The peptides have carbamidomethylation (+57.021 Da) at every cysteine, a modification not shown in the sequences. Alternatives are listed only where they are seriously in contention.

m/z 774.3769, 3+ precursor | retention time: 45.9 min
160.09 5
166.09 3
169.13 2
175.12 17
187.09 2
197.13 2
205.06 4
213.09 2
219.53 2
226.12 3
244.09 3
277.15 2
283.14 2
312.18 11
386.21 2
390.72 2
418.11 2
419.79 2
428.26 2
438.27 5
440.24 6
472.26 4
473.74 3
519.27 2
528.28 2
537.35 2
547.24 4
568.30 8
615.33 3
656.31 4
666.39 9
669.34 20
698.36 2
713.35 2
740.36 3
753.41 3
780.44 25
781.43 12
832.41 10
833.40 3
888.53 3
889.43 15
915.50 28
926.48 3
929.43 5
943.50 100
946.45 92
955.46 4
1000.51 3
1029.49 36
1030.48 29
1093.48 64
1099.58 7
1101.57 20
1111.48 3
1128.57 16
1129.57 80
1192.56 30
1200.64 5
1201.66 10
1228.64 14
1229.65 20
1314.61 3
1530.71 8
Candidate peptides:
1. RPLGLENYWVM[Oxidation]GGYTQQHR, 0.99
Modified residues: oxidation on M11 | Molecular formula: C103H153N31O29S | Calculated mass: 2320.1171 Da | Matched intensity: 77% | Bonds covered: 14 of 18 | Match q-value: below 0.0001 | Taxon: Sordaria macrospora | Neutral mass: 2320.109 Da | Residues the ladder does not order: R1-L5
Annotated peaks: 175.12 y1, 205.06 int M[Oxidation]G, 244.09 int EN, 312.18 y2, 390.72 b7++, 440.24 y3, 472.26 b8++, 473.74 y8++, 537.35 b5, 547.24 y9++, 568.30 y4, 666.39 b6, 669.34 y5, 780.44 b7, 832.41 y6, 889.43 y7, 915.50 a8, 926.48 b8-NH3, 929.43 y8-NH3, 943.50 b8, 946.45 y8, 1029.49 y9-CH4SO, 1093.48 y9, 1129.57 b9, 1192.56 y10, 1228.64 b10, 1229.65 b10 isotope

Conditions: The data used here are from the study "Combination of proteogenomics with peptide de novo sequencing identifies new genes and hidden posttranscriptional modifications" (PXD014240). The sample comes from Sordaria macrospora. Protein cleavage by trypsin.